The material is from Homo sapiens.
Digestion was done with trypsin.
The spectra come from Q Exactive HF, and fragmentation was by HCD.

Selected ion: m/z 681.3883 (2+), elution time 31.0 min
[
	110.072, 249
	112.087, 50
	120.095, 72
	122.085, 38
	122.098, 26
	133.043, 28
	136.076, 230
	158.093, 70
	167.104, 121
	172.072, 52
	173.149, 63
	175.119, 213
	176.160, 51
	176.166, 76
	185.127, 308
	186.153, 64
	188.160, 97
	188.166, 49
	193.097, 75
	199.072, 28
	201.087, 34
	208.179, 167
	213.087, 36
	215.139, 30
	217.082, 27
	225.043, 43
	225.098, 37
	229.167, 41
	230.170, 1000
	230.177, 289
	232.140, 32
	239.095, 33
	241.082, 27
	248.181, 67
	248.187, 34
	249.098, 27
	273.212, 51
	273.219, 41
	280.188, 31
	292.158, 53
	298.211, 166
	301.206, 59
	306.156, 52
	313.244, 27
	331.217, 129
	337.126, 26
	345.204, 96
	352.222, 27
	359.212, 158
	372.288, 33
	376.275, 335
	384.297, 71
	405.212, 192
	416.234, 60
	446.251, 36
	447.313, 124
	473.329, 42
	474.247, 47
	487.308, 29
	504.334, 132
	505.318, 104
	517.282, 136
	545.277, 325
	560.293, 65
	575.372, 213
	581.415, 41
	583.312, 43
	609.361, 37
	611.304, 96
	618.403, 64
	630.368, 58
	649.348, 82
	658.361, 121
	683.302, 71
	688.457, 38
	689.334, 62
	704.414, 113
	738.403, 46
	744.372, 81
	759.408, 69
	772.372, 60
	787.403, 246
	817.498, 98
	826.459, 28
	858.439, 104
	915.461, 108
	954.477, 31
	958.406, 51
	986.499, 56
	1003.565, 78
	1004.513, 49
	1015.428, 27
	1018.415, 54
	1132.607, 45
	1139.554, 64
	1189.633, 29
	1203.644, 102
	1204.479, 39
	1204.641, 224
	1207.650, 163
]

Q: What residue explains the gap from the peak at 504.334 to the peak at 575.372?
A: The difference is 71.038, which corresponds to alanine (A), residue mass 71.037.

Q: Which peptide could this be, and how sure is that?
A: [TMT6plex]-EGEIQ[Deamidated]AGAK[TMT6plex] [firm, 99%]

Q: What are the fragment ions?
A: 376.28 = y1 | 447.31 = y2 | 504.33 = y3 | 575.37 = y4 | 704.41 = y5 | 817.50 = y6 | 1003.57 = y8 | 359.21 = b1 | 416.23 = b2 | 545.28 = b3 | 658.36 = b4 | 787.40 = b5 | 858.44 = b6 | 915.46 = b7 | 986.50 = b8 | 487.31 = y3-NH3 | 331.22 = a1 | 517.28 = a3 | 630.37 = a4 | 759.41 = a5 | 230.17 = whole tag